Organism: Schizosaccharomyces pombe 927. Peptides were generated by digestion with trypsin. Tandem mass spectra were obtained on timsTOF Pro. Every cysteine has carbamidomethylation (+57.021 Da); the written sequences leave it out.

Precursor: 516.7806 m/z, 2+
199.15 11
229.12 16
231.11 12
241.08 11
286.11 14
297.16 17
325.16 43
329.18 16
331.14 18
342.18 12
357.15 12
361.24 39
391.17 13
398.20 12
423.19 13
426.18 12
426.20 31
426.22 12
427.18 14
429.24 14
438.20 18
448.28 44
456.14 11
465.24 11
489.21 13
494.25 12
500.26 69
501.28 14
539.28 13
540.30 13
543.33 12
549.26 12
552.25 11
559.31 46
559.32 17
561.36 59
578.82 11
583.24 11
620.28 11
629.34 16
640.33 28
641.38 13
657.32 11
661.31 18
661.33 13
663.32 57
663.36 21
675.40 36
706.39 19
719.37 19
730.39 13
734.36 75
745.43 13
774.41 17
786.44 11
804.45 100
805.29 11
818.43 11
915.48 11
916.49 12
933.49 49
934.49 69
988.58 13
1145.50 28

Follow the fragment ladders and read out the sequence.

Precursor at m/z 516.7806 and 2+, hence neutral mass 1031.547 Da.

Reading the y ions from the C-terminus, with water plus a proton (19.018) as the start:
y? 361.24: +342.22 = residues left unassigned
y? 448.28: +87.04 = S
y? 561.36: +113.08 = L/I
y? 675.40: +114.04 = N
y? 804.45: +129.05 = E
y? 933.49: +129.04 = E
Last y ion to MH+: 99.06 = V

What the steps support is VEENLS[gap 342.22]; they leave the rest open. Read L as L or I.

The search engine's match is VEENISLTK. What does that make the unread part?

342.22: LTK, 342.227 by calculation
Peptide mass: 1031.550 Da (calculated).

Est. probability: 0.99
Peaks accounted for: 229.12 = b2, 361.24 = y3, 448.28 = y4, 561.36 = y5, 675.40 = y6, 786.44 = y7-18, 804.45 = y7, 915.48 = y8-18, 916.49 = y8-18 13C, 933.49 = y8